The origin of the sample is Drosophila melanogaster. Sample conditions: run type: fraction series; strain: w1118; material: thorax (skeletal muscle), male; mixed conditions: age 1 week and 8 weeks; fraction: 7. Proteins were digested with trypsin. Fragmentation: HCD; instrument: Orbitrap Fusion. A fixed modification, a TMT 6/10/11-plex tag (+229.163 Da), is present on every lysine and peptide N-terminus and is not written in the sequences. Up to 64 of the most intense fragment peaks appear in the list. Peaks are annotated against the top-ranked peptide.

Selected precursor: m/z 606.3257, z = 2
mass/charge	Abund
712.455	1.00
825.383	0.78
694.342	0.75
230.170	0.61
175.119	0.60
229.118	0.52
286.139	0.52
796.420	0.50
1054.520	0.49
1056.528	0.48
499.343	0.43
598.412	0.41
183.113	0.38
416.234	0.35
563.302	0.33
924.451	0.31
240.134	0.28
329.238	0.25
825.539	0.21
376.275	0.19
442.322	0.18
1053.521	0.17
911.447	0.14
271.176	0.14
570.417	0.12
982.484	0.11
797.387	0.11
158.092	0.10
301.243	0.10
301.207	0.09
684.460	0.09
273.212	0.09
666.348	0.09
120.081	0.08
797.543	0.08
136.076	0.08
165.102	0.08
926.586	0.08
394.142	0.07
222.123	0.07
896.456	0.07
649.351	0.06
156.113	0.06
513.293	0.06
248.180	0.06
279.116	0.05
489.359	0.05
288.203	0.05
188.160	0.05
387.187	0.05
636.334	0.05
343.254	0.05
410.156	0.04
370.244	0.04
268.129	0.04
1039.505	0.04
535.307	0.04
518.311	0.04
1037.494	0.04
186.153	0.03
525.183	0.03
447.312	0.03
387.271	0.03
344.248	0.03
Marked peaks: 175.119 -> y1 +R | 288.203 -> y2 +L | 387.271 -> y3 +V | 518.311 -> y4 +M | 649.351 -> y5 +M | 796.420 -> y6 +F | 911.447 -> y7 +D | 301.207 -> b1 +A | 416.234 -> b2 +D | 563.302 -> b3 +F | 694.342 -> b4 +M | 825.383 -> b5 +M | 924.451 -> b6 +V | 158.092 -> y1-NH3 | 271.176 -> y2-NH3 | 370.244 -> y3-NH3 | 273.212 -> a1 | 535.307 -> a3 | 666.348 -> a4 | 797.387 -> a5 | 896.456 -> a6 | 394.142 -> int(DFM) | 410.156 -> int(FMM) | 525.183 -> int(DFMM) | 120.081 -> imm(F) | 230.170 -> tag ion
Best hit: ADFMMVLR
Assignment confidence: 0.99
PTMs: only the fixed ones
Molecular formula: C51[13C]4H91N12[15N]O13S2
Monoisotopic mass: 1210.6405 Da
Precursor mass error: -3.0 ppm
Matched intensity: 44%
Bonds covered: 7 of 7
Stretches of unproven order: none